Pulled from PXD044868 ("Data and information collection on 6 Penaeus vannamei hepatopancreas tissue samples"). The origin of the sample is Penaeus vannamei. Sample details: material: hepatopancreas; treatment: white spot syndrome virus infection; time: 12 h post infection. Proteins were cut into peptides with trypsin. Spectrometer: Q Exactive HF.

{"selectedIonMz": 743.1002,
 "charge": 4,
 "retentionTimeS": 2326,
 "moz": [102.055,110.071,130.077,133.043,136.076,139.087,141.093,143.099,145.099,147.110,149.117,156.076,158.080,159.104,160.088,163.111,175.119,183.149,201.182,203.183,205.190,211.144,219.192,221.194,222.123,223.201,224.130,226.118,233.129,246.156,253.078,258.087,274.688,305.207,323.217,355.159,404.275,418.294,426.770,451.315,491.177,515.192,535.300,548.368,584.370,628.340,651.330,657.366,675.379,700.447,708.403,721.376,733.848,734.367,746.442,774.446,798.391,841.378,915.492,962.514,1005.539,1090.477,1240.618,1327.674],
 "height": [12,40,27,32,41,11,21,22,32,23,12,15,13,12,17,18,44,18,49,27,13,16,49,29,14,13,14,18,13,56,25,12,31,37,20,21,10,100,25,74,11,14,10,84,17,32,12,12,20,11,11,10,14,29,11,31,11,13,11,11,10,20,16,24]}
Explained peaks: 102.055 E immonium, 133.043 C(cam) immonium, 136.076 Y immonium, 274.688 y_2^2+, 355.159 internal PQE, 418.294 b_1, 451.315 y_1, 491.177 internal PYDD, 515.192 internal PQEC[Carbamidomethyl], 548.368 y_2, 657.366 b_3-H2O, 675.379 b_3, 708.403 y_3, 774.446 b_4, 841.378 y_11^2+
Rank 1: [iTRAQ8plex]-LPC[Carbamidomethyl]VPQEC[Carbamidomethyl]PPC[Carbamidomethyl]PYDDEC[Carbamidomethyl]PK[iTRAQ8plex]
Conf.: high
Runners-up: none close
Chemical formula: C113[13C]14H197N31[15N]2O40S4
Calculated monoisotopic mass: 2968.3689 Da
Mass error: +0.9 ppm
Share of listed intensity explained: 33%
Backbone bonds with an ion: 7 of 18
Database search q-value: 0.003
From protein: Stylicin 1 (STY1, A0A2U9K6M0)
Protein positions: 36-54